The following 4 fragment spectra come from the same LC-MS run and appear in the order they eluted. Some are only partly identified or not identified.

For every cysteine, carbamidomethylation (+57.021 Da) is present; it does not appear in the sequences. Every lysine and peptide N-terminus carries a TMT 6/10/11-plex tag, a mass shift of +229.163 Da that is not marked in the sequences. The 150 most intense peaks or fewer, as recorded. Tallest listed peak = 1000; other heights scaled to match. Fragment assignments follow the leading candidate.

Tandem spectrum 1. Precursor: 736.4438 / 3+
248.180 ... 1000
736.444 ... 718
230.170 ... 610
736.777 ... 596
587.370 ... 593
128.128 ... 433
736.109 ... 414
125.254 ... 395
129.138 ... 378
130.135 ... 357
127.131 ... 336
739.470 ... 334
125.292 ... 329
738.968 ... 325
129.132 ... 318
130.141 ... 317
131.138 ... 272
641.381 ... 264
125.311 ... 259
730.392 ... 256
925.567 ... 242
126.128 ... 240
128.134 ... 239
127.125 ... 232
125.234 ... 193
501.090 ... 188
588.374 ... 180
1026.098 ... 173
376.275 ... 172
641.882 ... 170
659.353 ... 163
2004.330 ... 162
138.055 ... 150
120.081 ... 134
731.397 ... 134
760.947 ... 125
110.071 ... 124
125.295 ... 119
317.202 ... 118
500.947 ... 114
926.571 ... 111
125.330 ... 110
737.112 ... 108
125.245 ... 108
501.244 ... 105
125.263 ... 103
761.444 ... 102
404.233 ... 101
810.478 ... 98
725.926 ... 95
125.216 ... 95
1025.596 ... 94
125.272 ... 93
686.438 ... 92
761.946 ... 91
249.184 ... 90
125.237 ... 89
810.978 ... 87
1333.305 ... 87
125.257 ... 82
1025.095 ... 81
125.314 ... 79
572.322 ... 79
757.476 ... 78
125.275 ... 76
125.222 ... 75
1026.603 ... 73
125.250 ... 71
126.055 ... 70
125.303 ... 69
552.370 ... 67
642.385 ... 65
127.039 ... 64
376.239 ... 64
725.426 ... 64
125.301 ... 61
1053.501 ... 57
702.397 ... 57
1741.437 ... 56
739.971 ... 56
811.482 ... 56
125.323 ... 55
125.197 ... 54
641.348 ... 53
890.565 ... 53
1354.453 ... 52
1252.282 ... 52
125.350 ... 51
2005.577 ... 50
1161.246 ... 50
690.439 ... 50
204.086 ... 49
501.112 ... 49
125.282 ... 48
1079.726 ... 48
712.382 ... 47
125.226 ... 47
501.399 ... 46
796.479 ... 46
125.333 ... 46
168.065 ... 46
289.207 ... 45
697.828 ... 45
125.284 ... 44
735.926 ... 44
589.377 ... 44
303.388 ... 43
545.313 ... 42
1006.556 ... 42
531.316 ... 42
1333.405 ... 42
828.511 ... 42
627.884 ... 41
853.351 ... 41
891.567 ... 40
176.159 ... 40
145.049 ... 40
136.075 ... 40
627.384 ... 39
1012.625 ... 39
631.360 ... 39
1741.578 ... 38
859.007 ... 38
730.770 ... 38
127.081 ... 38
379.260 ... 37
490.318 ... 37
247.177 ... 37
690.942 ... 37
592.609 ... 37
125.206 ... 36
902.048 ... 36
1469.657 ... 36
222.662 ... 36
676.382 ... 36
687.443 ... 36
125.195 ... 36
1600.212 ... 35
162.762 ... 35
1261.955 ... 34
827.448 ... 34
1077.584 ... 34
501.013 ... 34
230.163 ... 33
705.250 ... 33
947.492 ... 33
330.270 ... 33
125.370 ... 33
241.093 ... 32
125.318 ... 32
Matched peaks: 376.28 y1 | 490.32 y2 | 587.37 y3 | 686.44 y4 | 757.48 y5 | 828.51 y6 | 925.57 y7 | 690.44 y9++ | 738.97 y10++ | 902.05 y14++ | 317.20 b1 | 404.23 b2 | 572.32 b4 | 659.35 b5 | 730.39 b6 | 827.45 b7 | 641.38 b9++ | 725.43 b11++ | 760.95 b12++ | 810.48 b13++ | 859.01 b14++ | 641.35 b5-H2O | 712.38 b6-H2O | 289.21 a1 | 376.24 a2 | 631.36 a5 | 702.40 a6 | 736.11 precursor+++ | 552.37 internal PPK | 230.17 intact tag | 126.13 tag reporter | 127.13 tag reporter | 127.13 tag reporter | 128.13 tag reporter | 128.13 tag reporter | 129.13 tag reporter | 129.14 tag reporter | 130.14 tag reporter | 130.14 tag reporter | 131.14 tag reporter | 588.37 y3 isotope | 589.38 y3 2nd isotope | 641.88 b9++ isotope | 642.39 b9++ 2nd isotope | 687.44 y4 isotope | 690.94 y9++ isotope | 725.93 b11++ isotope | 731.40 b6 isotope | 736.44 precursor+++ isotope | 736.78 precursor+++ 2nd isotope | 737.11 precursor+++ 3rd isotope | 739.47 y10++ isotope | 739.97 y10++ 2nd isotope | 761.44 b12++ isotope | 761.95 b12++ 2nd isotope | 810.98 b13++ isotope | 811.48 b13++ 2nd isotope | 926.57 y7 isotope
Sequence: SSPASAPPKPAAVPNK picked at isotope +1 (99%)
Modifications: only the fixed ones; Calculated mass: 2205.3090 Da; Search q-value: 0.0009; Source protein: Ribosome binding protein 1a (RRBP1, A0A8C4ZQB1); Position in protein: 213-228; Taxon: Gadus morhua

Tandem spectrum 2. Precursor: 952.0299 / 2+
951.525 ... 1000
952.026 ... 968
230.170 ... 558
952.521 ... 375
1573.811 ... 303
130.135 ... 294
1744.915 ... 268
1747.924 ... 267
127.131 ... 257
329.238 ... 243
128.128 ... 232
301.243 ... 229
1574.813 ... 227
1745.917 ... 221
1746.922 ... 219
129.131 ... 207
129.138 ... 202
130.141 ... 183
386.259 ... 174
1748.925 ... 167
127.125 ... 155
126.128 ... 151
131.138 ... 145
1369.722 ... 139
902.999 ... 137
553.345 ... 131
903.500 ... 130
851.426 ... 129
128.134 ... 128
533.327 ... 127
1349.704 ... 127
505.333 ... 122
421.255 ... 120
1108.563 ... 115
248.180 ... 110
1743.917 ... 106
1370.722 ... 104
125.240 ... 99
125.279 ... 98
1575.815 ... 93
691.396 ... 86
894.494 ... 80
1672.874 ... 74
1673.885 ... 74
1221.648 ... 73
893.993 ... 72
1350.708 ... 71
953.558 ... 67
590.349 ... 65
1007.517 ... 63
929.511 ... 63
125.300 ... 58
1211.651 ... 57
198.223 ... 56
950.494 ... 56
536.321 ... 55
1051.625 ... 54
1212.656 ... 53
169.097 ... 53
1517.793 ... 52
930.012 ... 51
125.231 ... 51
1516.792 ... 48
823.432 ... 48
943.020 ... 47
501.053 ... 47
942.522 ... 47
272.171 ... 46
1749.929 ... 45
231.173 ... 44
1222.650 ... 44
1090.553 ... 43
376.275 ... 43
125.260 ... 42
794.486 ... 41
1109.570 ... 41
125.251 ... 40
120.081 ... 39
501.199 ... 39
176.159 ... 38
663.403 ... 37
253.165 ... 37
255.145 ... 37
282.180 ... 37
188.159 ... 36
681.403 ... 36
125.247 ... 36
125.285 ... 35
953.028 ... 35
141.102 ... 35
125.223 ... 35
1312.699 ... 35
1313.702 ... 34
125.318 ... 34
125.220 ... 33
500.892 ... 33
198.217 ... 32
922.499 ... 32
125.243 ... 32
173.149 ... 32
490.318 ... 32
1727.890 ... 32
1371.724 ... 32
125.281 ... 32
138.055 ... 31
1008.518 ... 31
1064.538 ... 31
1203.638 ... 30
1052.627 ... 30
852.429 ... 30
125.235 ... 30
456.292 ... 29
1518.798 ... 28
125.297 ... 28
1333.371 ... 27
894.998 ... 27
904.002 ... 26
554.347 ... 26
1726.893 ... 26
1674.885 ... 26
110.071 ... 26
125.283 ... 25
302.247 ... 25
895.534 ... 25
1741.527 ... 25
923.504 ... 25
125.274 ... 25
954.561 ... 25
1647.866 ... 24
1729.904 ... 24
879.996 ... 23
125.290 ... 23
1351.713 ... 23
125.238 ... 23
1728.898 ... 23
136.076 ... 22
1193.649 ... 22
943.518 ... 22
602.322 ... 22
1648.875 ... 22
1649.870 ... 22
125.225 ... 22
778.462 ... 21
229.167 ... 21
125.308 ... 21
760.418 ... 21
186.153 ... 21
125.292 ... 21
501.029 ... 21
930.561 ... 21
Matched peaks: 272.17 y2 | 456.29 y4 | 553.35 y5 | 681.40 y6 | 794.49 y7 | 895.53 y8 | 1051.63 y10 | 1211.65 y11 | 1312.70 y12 | 1369.72 y13 | 1516.79 y14 | 1573.81 y15 | 329.24 b1 | 386.26 b2 | 533.33 b3 | 590.35 b4 | 691.40 b5 | 851.43 b6 | 1007.52 b8 | 1108.56 b9 | 1221.65 b10 | 1349.70 b11 | 1517.79 b13 | 893.99 b15++ | 255.15 y2-NH3 | 536.32 y5-NH3 | 1193.65 y11-H2O | 1090.55 b9-H2O | 1203.64 b10-H2O | 301.24 a1 | 505.33 a3 | 663.40 a5 | 823.43 a6 | 942.52 precursor-H2O++ | 951.53 precursor++ | 141.10 internal PA-CO | 169.10 internal PA | 282.18 internal PAL | 120.08 immonium F | 230.17 intact tag | 126.13 tag reporter | 127.13 tag reporter | 127.13 tag reporter | 128.13 tag reporter | 128.13 tag reporter | 129.13 tag reporter | 129.14 tag reporter | 130.14 tag reporter | 130.14 tag reporter | 131.14 tag reporter | 231.17 intact tag isotope | 302.25 a1 isotope | 554.35 y5 isotope | 852.43 b6 isotope | 894.49 b15++ isotope | 895.00 b15++ 2nd isotope | 943.02 precursor-H2O++ isotope | 943.52 precursor-H2O++ 2nd isotope | 952.03 precursor++ isotope | 952.52 precursor++ 2nd isotope | 953.03 precursor++ 3rd isotope | 1008.52 b8 isotope | 1052.63 y10 isotope | 1109.57 b9 isotope | 1212.66 y11 isotope | 1222.65 b10 isotope | 1313.70 y12 isotope | 1350.71 b11 isotope | 1351.71 b11 2nd isotope | 1370.72 y13 isotope | 1371.72 y13 2nd isotope | 1518.80 b13 isotope | 1574.81 y15 isotope | 1575.82 y15 2nd isotope
Sequence: VGFGTCVGTIQPALRP picked at isotope +1 (99%)
Modifications: only the fixed ones; Calculated mass: 1901.0396 Da; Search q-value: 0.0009; Source protein: Fumarylacetoacetase (FAH, A0A8C5CDH8); Position in protein: 419-434; Taxon: Gadus morhua

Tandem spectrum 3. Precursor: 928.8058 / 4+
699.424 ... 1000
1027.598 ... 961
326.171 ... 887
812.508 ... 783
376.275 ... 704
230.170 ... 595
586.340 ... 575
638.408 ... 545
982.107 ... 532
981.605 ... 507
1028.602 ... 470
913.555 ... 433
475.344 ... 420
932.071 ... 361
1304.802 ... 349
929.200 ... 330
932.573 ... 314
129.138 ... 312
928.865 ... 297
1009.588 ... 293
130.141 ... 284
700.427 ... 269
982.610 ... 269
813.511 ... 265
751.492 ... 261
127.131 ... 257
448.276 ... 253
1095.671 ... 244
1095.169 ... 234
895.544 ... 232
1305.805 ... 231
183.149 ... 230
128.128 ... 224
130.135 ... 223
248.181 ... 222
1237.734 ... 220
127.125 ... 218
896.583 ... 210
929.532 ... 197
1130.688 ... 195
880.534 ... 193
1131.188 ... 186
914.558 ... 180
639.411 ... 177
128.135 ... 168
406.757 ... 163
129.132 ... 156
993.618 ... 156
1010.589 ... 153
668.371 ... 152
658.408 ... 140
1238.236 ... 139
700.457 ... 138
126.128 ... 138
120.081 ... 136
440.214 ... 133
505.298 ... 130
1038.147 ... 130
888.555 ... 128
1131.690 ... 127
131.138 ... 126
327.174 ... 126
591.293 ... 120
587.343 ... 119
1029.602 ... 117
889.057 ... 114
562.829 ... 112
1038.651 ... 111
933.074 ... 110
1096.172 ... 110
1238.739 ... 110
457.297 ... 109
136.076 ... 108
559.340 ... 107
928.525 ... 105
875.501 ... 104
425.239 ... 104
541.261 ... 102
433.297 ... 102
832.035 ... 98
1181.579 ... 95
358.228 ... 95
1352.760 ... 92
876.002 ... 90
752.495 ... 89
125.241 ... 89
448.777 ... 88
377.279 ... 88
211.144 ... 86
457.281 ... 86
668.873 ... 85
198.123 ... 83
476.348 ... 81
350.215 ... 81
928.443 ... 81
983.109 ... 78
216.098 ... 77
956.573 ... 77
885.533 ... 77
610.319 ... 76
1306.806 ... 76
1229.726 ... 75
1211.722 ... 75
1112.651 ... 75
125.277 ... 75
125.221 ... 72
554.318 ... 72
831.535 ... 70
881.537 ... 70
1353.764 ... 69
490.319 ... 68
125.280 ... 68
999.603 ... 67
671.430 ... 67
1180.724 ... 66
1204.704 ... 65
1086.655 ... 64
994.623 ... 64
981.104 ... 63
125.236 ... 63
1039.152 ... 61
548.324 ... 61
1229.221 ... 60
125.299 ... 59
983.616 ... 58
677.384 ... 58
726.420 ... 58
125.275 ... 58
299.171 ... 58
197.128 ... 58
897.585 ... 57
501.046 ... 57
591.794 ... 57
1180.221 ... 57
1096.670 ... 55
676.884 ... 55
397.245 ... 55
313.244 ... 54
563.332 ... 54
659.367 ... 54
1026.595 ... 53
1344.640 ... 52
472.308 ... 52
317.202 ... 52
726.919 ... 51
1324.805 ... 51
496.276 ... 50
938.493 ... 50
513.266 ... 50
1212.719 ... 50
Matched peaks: 376.28 y1 | 475.34 y2 | 638.41 y3 | 751.49 y4 | 880.53 y5 | 993.62 y6 | 1304.80 y9 | 831.54 y10++ | 888.56 y11++ | 932.07 y12++ | 981.61 y13++ | 1038.15 y14++ | 1095.17 y15++ | 1130.69 y16++ | 1180.22 y17++ | 895.54 y20+++ | 358.23 b1 | 457.30 b2 | 586.34 b3 | 699.42 b4 | 812.51 b5 | 913.56 b6 | 1027.60 b7 | 1237.73 b9 | 1352.76 b10 | 1086.66 y15-NH3++ | 1229.22 y18-NH3++ | 1009.59 b7-H2O | 671.43 a4 | 999.60 a7 | 183.15 internal PI-CO | 211.14 internal PI | 216.10 internal TN | 299.17 internal ANI | 326.17 internal PID | 425.24 internal PIDV | 440.21 internal NPID | 472.31 internal NK | 496.28 internal PIDVA | 554.32 internal PTILE | 559.34 internal SNK | 610.32 internal PIDVAN | 658.41 internal VSNK | 136.08 immonium Y | 230.17 intact tag | 126.13 tag reporter | 127.13 tag reporter | 127.13 tag reporter | 128.13 tag reporter | 128.14 tag reporter | 129.13 tag reporter | 129.14 tag reporter | 130.14 tag reporter | 130.14 tag reporter | 131.14 tag reporter | 327.17 internal PID isotope | 377.28 y1 isotope | 476.35 y2 isotope | 587.34 b3 isotope | 639.41 y3 isotope | 700.43 b4 isotope | 752.50 y4 isotope | 813.51 b5 isotope | 832.04 y10++ isotope | 881.54 y5 isotope | 889.06 y11++ isotope | 914.56 b6 isotope | 932.57 y12++ isotope | 933.07 y12++ 2nd isotope | 982.11 y13++ isotope | 982.61 y13++ 2nd isotope | 983.11 y13++ 3rd isotope | 994.62 y6 isotope | 1010.59 b7-H2O isotope | 1028.60 b7 isotope | 1029.60 b7 2nd isotope | 1038.65 y14++ isotope | 1039.15 y14++ 2nd isotope | 1095.67 y15++ isotope | 1096.17 y15++ 2nd isotope | 1096.67 y15++ 3rd isotope | 1131.19 y16++ isotope | 1131.69 y16++ 2nd isotope | 1180.72 y17++ isotope | 1229.73 y18-NH3++ isotope | 1238.74 b9 isotope | 1305.81 y9 isotope | 1306.81 y9 2nd isotope | 1353.76 b10 isotope
Sequence: QVEIITNPIDVANIVSNKPTILEIYVK picked at isotope +1 (99%)
Modifications: only the fixed ones; Calculated mass: 3710.1842 Da; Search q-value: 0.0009

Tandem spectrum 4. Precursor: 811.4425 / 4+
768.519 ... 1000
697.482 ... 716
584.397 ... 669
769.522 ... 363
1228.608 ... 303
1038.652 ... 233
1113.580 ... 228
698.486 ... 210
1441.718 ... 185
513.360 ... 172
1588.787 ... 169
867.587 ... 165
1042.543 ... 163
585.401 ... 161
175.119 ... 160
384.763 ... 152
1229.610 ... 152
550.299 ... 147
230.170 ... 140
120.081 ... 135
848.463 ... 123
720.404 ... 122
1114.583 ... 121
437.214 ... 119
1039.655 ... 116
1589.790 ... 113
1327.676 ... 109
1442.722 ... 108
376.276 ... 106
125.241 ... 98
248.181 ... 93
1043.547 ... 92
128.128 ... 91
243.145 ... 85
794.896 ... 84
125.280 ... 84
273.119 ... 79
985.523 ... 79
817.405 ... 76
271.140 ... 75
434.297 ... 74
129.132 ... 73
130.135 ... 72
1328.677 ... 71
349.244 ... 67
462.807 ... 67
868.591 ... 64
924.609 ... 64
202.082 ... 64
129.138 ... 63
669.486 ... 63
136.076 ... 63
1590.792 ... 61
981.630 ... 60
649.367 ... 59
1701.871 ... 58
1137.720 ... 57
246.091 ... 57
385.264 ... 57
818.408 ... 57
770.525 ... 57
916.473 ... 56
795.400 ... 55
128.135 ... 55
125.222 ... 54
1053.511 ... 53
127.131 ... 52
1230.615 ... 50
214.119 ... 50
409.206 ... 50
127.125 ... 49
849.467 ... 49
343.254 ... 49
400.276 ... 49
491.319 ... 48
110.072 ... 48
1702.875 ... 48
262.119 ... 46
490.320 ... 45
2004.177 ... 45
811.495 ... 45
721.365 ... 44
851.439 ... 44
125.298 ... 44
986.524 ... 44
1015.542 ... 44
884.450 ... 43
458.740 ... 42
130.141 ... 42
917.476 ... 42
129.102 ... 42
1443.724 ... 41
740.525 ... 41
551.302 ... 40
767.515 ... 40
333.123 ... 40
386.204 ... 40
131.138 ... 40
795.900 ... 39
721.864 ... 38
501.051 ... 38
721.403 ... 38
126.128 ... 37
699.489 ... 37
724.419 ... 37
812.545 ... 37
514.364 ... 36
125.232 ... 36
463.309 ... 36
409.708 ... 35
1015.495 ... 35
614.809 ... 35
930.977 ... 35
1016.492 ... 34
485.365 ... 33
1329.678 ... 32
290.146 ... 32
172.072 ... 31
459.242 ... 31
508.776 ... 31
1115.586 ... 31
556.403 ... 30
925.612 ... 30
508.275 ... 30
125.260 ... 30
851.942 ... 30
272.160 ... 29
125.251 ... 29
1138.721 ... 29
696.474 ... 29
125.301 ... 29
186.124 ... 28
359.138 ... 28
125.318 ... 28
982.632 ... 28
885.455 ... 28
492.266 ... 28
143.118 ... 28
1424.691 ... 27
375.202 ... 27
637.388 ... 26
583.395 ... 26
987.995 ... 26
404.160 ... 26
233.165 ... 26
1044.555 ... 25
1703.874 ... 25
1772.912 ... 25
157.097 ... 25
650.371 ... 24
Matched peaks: 175.12 y1 | 290.15 y2 | 437.21 y3 | 550.30 y4 | 649.37 y5 | 720.40 y6 | 848.46 y7 | 985.52 y8 | 1042.54 y9 | 1113.58 y10 | 1228.61 y11 | 614.81 y11++ | 1327.68 y12 | 1441.72 y13 | 721.37 y13++ | 1588.79 y14 | 794.90 y14++ | 1701.87 y15 | 851.44 y15++ | 1772.91 y16 | 343.25 b1 | 400.28 b2 | 513.36 b3 | 584.40 b4 | 697.48 b5 | 768.52 b6 | 867.59 b7 | 924.61 b8 | 981.63 b9 | 1038.65 b10 | 1137.72 b11 | 273.12 y2-NH3 | 1424.69 y13-NH3 | 485.37 a3 | 556.40 a4 | 669.49 a5 | 740.53 a6 | 129.10 internal VG-CO | 157.10 internal VG | 172.07 internal GGG | 186.12 internal NV-CO | 202.08 internal NS | 214.12 internal NV | 246.09 internal MN | 262.12 internal FN | 271.14 internal VGGG | 272.16 internal SAL | 333.12 internal MNS | 375.20 internal LFN | 386.20 internal NSAL | 404.16 internal MNSA | 110.07 immonium H | 120.08 immonium F | 230.17 intact tag | 126.13 tag reporter | 127.13 tag reporter | 127.13 tag reporter | 128.13 tag reporter | 128.14 tag reporter | 129.13 tag reporter | 129.14 tag reporter | 130.14 tag reporter | 130.14 tag reporter | 131.14 tag reporter | 514.36 b3 isotope | 551.30 y4 isotope | 585.40 b4 isotope | 650.37 y5 isotope | 698.49 b5 isotope | 699.49 b5 2nd isotope | 721.40 y6 isotope | 721.86 y13++ isotope | 769.52 b6 isotope | 770.53 b6 2nd isotope | 795.40 y14++ isotope | 795.90 y14++ 2nd isotope | 849.47 y7 isotope | 851.94 y15++ isotope | 868.59 b7 isotope | 925.61 b8 isotope | 982.63 b9 isotope | 986.52 y8 isotope | 1039.66 b10 isotope | 1043.55 y9 isotope | 1044.56 y9 2nd isotope | 1114.58 y10 isotope | 1115.59 y10 2nd isotope | 1138.72 b11 isotope | 1229.61 y11 isotope | 1230.62 y11 2nd isotope | 1328.68 y12 isotope | 1329.68 y12 2nd isotope | 1442.72 y13 isotope | 1443.72 y13 2nd isotope | 1589.79 y14 isotope | 1590.79 y14 2nd isotope | 1702.88 y15 isotope | 1703.87 y15 2nd isotope
Sequence: LGLALAVGGGVMNSALFNVDAGHQAVIFDR picked at isotope +1 (75%) or LGLALAVGGGVMN[+0.9840]SALFNVDAGHQAVIFDR (25%)
Deamidation and a 13C precursor both add about 1 Da.
Source protein: Prohibitin (phb, A0A8C4ZKC2); Position in protein: 11-40; Taxon: Gadus morhua

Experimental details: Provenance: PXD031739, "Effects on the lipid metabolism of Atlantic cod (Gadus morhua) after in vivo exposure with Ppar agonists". The sample is from Gadus morhua. The sample: material: liver. Proteolysis was carried out with trypsin. Instrument: Q Exactive, HCD.